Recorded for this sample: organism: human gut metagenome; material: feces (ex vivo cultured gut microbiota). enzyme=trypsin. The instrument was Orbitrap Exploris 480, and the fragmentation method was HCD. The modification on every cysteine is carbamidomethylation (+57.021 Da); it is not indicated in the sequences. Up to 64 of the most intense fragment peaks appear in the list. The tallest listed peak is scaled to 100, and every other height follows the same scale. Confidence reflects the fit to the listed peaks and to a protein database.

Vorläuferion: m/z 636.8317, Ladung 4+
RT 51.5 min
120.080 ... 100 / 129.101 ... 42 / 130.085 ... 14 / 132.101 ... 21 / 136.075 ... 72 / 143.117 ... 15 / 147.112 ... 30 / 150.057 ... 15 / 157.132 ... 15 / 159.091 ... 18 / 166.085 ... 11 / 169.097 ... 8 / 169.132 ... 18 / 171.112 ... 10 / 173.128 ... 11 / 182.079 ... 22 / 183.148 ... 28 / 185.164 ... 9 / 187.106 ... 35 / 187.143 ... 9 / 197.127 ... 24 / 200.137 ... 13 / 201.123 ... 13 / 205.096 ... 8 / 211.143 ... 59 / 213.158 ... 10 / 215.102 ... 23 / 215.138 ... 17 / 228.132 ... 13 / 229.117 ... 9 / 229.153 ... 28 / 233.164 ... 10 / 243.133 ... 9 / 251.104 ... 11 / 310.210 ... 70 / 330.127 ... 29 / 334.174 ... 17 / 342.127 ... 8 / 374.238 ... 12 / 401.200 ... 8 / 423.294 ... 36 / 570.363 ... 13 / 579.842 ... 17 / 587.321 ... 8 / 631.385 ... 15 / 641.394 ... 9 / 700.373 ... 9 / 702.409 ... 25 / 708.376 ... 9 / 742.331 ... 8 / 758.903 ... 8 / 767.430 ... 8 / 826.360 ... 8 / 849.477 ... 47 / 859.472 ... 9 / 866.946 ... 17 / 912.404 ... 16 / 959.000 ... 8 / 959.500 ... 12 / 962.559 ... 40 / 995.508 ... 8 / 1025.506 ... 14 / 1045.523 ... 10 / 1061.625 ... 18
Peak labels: a2+ 187.106 | b2+ 215.102 | b3+ 330.127 | y11++ 587.321 | y13++ 708.376 | y14++ 758.903 | y16++ 866.946 | y18++ 959.000 | y18++ 13C 959.500 | y10+ 1045.523
Call: VDDVQAAIDTTIEKGAAM[+15.9949]IDKAPR - 90%
Modifications: oxidation on M18 | Elemental formula: C107H182N30O39S | Calculated mass: 2543.2901 Da | Explained intensity: 12% | Bond coverage: 8 of 23 | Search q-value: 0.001 | Residues the ladder does not order: V1-D2, V4-A6, A7-I8, D9-T10, I12-E13, G15-R24